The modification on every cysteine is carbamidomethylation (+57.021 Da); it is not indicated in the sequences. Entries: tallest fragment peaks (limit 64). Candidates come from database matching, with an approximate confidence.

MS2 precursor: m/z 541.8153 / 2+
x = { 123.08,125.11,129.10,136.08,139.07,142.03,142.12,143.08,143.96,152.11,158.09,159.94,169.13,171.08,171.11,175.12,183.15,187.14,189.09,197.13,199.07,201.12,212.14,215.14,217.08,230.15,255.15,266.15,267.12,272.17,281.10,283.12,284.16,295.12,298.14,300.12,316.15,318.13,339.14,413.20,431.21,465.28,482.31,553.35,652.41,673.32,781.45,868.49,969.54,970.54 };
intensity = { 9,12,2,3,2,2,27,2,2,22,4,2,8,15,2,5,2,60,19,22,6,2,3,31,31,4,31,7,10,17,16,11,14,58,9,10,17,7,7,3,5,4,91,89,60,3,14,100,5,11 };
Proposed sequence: LTSEVAPLPR (0.99)
Modifications: none
Calculated mass: 1081.6132 Da
Bonds covered: 8 of 9
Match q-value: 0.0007
Precursor neutral mass: 1081.616 Da
Residues the ladder does not order: P7-L8
Identified fragments: 175.12 = y1+; 272.17 = y2+; 482.31 = y4+; 553.35 = y5+; 652.41 = y6+; 781.45 = y7+; 868.49 = y8+; 969.54 = y9+; 215.14 = b2+; 431.21 = b4+; 158.09 = y1-NH3+; 255.15 = y2-NH3+; 465.28 = y4-NH3+; 197.13 = b2-H2O+; 284.16 = b3-H2O+; 413.20 = b4-H2O+; 187.14 = a2+; 171.08 = int. TS-H2O; 171.11 = int. VA; 189.09 = int. TS; 199.07 = int. SE-H2O; 217.08 = int. SE; 298.14 = int. SEV-H2O; 300.12 = int. TSE-H2O; 316.15 = int. SEV; 318.13 = int. TSE

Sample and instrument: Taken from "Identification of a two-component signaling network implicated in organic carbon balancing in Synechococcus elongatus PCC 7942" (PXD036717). Sample from Synechococcus elongatus PCC 7942 = FACHB-805. Sample details: strain: PCC 7942; material: cells; genotype: sucrose export strain (CscB-SPS); extract: streptavidin-enriched biotinylated proteins; comparison: ManS-APEX2 bait versus parent strain without fusion. Digestion: trypsin. Note that the instrument was Q Exactive. Where isotope peaks gave a fragment's charge, it was converted to its singly charged m/z.